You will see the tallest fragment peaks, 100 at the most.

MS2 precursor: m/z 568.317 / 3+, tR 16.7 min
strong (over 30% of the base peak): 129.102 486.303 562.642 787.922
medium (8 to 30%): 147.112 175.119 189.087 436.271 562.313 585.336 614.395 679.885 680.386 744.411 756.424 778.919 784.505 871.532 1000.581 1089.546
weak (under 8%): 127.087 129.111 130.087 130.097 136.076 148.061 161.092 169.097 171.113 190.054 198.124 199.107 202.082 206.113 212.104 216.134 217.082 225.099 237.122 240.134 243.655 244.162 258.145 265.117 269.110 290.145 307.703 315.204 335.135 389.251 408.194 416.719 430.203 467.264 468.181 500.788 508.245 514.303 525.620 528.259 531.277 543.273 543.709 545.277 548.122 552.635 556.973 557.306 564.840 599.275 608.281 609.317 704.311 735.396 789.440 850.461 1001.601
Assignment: KSETEKESGLKPTLR (very high, 99%)
Mods: none
Molecular formula: C72H127N21O26
Backbone bonds with an ion: 11 of 14
Protein match: Zinc finger protein 106 (ZNF106, Q9H2Y7)
Position in protein: 765-779
Neutral mass: 1701.929 Da
Order not shown by the fragments: T4-E5, G9-L10, T13-L14
Ions assigned:
171.113  GL internal
175.119  y1
189.087  SE-CO internal
198.124  b2-H2O
199.107  b2-NH3
216.134  b2
217.082  SE internal
240.134  EK-H2O internal
243.655  y4²⁺
258.145  EK internal
307.703  y5²⁺
389.251  y3
408.194  b7-NH3²⁺
436.271  y8²⁺
486.303  y4
500.788  y9²⁺
525.620  y14³⁺
545.277  b10²⁺
562.313  prec-H2O³⁺
562.642  prec-NH3³⁺
564.840  y10²⁺
609.317  b11²⁺
614.395  y5
679.885  y12²⁺
680.386  y12²⁺ isotope
735.396  y13-H2O²⁺
744.411  y13²⁺
778.919  y14-H2O²⁺
784.505  y7
787.922  y14²⁺
871.532  y8
1000.581  y9
1089.546  b10

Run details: Source species: Homo sapiens. The sample: method: label-free. The digestion used trypsin. The spectra were recorded with HCD fragmentation.